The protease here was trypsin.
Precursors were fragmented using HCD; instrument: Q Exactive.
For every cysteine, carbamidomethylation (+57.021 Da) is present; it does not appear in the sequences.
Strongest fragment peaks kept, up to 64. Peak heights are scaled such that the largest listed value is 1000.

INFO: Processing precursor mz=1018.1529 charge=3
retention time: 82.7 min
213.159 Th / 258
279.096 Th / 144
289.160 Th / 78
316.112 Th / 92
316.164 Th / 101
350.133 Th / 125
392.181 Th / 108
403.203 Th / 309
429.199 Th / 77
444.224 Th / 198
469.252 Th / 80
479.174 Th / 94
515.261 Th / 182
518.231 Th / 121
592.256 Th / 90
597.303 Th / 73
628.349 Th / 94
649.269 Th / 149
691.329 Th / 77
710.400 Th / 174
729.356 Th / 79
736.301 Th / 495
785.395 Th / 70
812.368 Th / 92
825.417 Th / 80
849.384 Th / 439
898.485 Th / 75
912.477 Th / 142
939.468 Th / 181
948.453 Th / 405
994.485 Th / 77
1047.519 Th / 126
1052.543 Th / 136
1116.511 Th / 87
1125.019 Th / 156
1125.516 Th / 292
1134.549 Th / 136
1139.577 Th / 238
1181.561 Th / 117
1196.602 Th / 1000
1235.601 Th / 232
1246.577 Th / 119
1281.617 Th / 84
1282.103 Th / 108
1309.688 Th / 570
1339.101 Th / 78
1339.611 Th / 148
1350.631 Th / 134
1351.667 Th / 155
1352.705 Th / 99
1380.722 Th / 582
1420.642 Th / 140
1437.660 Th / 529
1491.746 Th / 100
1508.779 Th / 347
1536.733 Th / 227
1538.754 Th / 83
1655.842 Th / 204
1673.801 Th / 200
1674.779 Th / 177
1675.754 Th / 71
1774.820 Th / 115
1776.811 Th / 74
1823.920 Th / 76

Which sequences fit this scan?
VLYDAELSQMQTHVSDTSVVLSMDNNR (prob. 0.99)

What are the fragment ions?
1437.66: y13+, 736.30: y6+, 849.38: y7+, 948.45: y8+, 403.20: y3+, 1125.52: y20++ isotope, 213.16: b2+, 1235.60: y11+, 1536.73: y14+, 1673.80: y15+, 515.26: y9-H2O++, 1125.02: y20++, 649.27: y5+, 1339.61: y24++ isotope, 279.10: internal-YD, 1420.64: y25++, 1134.55: y10+, 1350.63: y12+, 1047.52: y9+, 350.13: internal-YDA, 518.23: y4+, 1181.56: y21++, 1774.82: y16+, 392.18: internal-LYD, 479.17: internal-YDAE, 316.11: internal-DAE, 1116.51: y20-NH3++, 1339.10: y24++, 289.16: y2+, 691.33: b6+, 429.20: internal-DAEL

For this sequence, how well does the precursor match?
The calculated m/z equals 1018.1499; accordingly, the error equals +3.0 ppm.

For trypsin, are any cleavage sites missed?
There are none.

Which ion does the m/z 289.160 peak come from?
That peak, m/z 289.160, is y2+: the last 2 residues (NR), charge 1+.

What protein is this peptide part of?
Keratin, type II cytoskeletal 4 (KRT4, P19013), residues 274 to 300.